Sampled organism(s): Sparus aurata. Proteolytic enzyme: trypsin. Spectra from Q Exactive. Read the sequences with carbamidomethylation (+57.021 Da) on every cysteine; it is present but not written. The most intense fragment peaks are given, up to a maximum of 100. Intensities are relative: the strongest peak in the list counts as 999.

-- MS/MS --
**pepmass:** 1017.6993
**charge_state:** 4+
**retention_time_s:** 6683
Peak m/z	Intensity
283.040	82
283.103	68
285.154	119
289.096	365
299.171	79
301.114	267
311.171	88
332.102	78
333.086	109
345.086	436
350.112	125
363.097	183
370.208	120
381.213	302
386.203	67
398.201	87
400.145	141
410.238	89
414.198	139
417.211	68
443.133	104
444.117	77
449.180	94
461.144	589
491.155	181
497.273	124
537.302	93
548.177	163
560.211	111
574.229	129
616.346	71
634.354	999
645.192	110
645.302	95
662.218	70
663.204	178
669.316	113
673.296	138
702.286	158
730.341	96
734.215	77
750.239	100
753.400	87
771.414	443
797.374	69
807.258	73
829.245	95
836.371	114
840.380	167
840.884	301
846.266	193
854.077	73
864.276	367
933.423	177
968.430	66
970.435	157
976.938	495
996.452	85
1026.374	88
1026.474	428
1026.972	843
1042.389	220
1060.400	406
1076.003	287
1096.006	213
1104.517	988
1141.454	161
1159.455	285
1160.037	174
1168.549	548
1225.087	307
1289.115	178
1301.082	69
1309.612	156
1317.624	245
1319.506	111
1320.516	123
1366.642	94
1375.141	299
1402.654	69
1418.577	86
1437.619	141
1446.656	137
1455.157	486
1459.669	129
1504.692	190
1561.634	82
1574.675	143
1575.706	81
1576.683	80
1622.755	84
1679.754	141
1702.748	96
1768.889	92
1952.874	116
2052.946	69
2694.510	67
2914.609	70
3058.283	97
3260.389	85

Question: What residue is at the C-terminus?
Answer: Lysine, i.e. K.

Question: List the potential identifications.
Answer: DSCQGDSGGPVVCNGELQGVVSWGYGCAERDHPGVYAK
Estimated confidence: 0.99

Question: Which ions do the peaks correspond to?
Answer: internal QGV = 285.154, internal CQ = 289.096, internal LQG = 299.171, internal QGD = 301.114, internal GGPV = 311.171, internal CNG = 332.102, b_3-H2O = 345.086, b_3 = 363.097, y_3 = 381.213, internal NGEL = 414.198, internal PGVY = 417.211, internal CQGD = 461.144, b_4 = 491.155, y_5 = 537.302, b_5 = 548.177, y_6 = 634.354, b_6-H2O = 645.192, b_6 = 663.204, y_13²⁺ = 730.341, b_7 = 750.239, y_7 = 771.414, b_8 = 807.258, y_15²⁺ = 840.380, y_15²⁺+i = 840.884, b_9-H2O = 846.266, b_9 = 864.276, y_16²⁺ = 933.423, y_17-NH3²⁺ = 968.430, y_26³⁺ = 970.435, y_17²⁺ = 976.938, y_18²⁺ = 1026.474, y_18²⁺+i = 1026.972, b_11-H2O = 1042.389, b_11 = 1060.400, y_19²⁺ = 1076.003, y_20-NH3²⁺ = 1096.006, y_20²⁺ = 1104.517, b_12-H2O = 1141.454, y_21-NH3²⁺ = 1160.037, y_21²⁺ = 1168.549, y_22²⁺ = 1225.087, y_24-NH3²⁺ = 1309.612, b_13 = 1319.506, b_13+i = 1320.516, y_25²⁺ = 1375.141, y_12 = 1402.654, y_26-NH3²⁺ = 1446.656, y_26²⁺ = 1455.157, y_13 = 1459.669, y_27²⁺ = 1504.692, y_15 = 1679.754, y_17 = 1952.874

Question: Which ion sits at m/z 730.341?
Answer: mz=730.341; ion=y_13²⁺; description=the last 13 residues (GCAERDHPGVYAK), charge 2+